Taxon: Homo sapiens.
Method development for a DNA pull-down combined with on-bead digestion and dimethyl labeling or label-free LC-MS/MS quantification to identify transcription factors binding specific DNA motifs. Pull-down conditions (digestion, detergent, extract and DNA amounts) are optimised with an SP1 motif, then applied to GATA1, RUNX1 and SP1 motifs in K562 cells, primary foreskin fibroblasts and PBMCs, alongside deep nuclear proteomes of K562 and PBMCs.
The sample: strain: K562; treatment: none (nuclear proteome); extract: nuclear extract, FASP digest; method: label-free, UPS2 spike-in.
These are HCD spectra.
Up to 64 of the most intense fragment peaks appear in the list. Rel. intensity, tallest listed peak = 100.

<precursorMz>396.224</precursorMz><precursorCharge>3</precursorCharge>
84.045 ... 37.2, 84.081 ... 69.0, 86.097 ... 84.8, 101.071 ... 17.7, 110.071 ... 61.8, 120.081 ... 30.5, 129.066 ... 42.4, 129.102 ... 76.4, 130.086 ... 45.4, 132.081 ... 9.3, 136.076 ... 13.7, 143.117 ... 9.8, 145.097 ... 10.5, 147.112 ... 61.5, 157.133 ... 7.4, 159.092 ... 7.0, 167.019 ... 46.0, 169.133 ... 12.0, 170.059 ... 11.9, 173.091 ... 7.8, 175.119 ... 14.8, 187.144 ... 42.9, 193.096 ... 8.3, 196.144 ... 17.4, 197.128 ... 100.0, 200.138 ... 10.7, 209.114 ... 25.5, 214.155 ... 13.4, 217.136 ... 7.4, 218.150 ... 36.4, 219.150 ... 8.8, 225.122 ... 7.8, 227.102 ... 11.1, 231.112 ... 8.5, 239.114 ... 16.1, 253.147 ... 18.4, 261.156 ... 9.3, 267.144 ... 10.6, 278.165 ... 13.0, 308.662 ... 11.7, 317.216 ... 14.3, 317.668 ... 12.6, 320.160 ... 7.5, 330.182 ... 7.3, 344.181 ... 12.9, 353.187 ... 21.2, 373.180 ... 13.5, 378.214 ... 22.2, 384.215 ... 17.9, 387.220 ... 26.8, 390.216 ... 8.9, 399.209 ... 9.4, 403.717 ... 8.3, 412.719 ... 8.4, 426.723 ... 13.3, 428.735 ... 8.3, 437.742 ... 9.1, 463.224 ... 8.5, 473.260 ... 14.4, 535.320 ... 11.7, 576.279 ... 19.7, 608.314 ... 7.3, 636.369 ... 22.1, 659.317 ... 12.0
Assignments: y1+ = 147.11, y2+ = 218.15, y3+ = 317.22, y5+ = 535.32, y6+ = 636.37, y7++ = 387.22, y8++ = 437.74, y9++ = 473.26, y1-H2O+ = 129.10, y1-NH3+ = 130.09, y2-H2O+ = 200.14, y7-H2O++ = 378.21, y8-H2O++ = 428.74, b2-NH3+ = 225.12, b5-H2O++ = 267.14, b6-H2O++ = 317.67, b7-H2O++ = 353.19, b8-H2O++ = 426.72, a1+ = 101.07, a2+ = 214.16, prec-H2O+++ = 390.22, internal-AT-CO = 145.10, internal-AT = 173.09, internal-TH = 239.11, internal-TAF = 320.16, Q-NH3 immonium = 84.05, K-NH3 immonium = 84.08, L/I immonium = 86.10, H immonium = 110.07, F immonium = 120.08, y2+ isotope = 219.15
Top candidate: QIATHTAFVAK (confident, 99%)
Molecular formula: C54H87N15O15 | Calculated mass: 1185.6506 Da | Intensity explained: 58% | Protein's organism: Homo sapiens | Observed mass: 1185.650 Da | Stretches of unproven order: Q1-I2, A7-F8